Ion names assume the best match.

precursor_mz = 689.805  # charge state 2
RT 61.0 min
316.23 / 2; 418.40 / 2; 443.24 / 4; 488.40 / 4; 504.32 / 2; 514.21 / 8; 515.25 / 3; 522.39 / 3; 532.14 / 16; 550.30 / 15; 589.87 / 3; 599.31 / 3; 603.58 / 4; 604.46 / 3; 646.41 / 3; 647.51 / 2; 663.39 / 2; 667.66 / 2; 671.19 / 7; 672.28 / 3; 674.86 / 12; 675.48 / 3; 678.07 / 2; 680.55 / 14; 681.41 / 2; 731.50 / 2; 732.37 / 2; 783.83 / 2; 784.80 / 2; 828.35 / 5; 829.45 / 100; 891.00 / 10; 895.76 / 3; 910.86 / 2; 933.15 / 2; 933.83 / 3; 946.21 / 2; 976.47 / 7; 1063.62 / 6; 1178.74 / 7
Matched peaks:
316.23: b3
488.40: y3
522.39: a5
532.14: y8^2 or b5-H2O
550.30: b5
589.87: y9^2
646.41: y10^2
680.55: precursor-H2O^2
829.45: y6
976.47: y7
1063.62: y8
1178.74: y9
Interpretation: SLDSFPEDFC(cam)R(+6)
Estimated confidence: confident, 99%
Monoisotopic mass: 1377.5966 Da | Bonds covered: 6 of 10 | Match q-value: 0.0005 | Order not fixed by the main ion series: P6-D8, F9-R11

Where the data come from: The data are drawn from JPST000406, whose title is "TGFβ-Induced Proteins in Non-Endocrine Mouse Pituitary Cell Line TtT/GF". Derived from Mus musculus. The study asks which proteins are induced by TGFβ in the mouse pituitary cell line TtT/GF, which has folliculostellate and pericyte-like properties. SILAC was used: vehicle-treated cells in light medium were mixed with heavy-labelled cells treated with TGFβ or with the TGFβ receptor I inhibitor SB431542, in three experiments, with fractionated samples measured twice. Sample conditions: strain: TtT/GF; material: cultured cells; silac mix: vehicle (light) and SB431542 TGFβ receptor I inhibitor (heavy); fraction: fraction 2. Proteins were subjected to digestion with trypsin. Instrument used: LTQ Orbitrap. Fragments were measured at unit resolution, so match them within 0.5 m/z.